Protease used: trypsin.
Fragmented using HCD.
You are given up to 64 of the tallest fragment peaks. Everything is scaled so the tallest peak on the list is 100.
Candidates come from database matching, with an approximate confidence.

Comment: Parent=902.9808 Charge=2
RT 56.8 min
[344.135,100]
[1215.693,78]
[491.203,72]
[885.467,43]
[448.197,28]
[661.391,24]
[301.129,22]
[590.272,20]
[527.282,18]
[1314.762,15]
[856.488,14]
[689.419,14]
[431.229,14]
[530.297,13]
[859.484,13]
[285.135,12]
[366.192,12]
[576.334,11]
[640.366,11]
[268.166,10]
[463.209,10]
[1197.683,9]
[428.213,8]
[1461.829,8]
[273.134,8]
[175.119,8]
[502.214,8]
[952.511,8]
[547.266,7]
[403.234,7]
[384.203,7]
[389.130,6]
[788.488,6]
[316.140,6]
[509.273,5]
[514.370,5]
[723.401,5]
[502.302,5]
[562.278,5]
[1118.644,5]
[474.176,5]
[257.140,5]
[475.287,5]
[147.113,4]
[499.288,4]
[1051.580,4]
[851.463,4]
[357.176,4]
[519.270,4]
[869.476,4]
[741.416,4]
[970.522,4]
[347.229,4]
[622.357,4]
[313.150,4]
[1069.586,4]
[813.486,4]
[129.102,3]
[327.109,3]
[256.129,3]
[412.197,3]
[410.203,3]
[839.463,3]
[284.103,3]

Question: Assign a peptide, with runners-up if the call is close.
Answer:
- [Carbamyl]-YHFVPGTTAVLTQTVK 99%

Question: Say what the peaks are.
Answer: 129.10 is y1-H2O, 147.11 is y1, 256.13 is internal PGT, 257.14 is internal HF-CO, 285.14 is internal HF, 316.14 is a2, 344.14 is b2, 347.23 is y3, 357.18 is internal PGTT, 384.20 is internal HFV, 428.21 is internal PGTTA, 463.21 is a3, 475.29 is y4, 491.20 is b3, 527.28 is internal PGTTAV, 562.28 is a4, 576.33 is y5, 590.27 is b4, 689.42 is y6, 788.49 is y7, 1118.64 is y11, 1197.68 is y12-H2O, 1215.69 is y12, 1314.76 is y13, 1461.83 is y14

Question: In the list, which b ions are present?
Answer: b2, b3 and b4.

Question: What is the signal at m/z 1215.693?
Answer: It is y12 at m/z 1215.693: the last 12 residues (PGTTAVLTQTVK), charge 1+.

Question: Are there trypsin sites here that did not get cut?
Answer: Missed sites: 0.